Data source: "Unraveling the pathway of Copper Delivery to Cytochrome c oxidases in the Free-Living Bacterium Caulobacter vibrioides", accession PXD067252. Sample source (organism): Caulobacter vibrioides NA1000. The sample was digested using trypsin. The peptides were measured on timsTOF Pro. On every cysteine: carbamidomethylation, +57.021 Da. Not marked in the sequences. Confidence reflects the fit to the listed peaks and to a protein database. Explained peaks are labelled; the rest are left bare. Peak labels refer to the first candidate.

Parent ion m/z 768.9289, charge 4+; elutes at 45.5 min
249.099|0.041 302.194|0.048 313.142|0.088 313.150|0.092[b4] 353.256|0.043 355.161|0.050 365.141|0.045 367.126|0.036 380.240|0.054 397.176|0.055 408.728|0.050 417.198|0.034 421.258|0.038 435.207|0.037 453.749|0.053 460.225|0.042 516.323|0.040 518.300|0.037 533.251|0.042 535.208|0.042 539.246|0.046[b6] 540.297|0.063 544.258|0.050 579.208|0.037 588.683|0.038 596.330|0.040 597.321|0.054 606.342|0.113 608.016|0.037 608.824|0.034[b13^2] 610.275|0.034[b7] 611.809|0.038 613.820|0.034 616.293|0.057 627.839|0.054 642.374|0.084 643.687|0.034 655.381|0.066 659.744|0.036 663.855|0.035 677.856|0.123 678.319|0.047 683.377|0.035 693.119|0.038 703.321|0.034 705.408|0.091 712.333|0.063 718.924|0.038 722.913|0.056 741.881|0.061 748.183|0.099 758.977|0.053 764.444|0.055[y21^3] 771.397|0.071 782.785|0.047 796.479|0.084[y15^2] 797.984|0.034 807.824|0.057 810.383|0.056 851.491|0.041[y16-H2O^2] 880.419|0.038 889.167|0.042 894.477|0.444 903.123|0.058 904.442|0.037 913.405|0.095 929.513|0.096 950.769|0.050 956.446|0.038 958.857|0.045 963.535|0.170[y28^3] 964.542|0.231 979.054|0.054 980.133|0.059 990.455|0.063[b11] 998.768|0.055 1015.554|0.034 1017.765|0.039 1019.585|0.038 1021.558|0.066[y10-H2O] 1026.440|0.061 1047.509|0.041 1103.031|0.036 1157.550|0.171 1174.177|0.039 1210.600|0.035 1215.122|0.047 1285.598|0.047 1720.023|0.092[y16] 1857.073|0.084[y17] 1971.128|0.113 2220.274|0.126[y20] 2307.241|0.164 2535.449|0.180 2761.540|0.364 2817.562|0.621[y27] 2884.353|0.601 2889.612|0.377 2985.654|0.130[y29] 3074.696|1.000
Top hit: SPAGPEATAAHLLHQGLIIRPTPVAGGWVR, probability 90%
Calculated monoisotopic mass: 3071.6781 Da
Error: +2.7 ppm
Explained intensity: 19%
Bond coverage: 12 of 29
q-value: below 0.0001
Order not fixed by the main ion series: P5-E6, T8-A9, G16-R30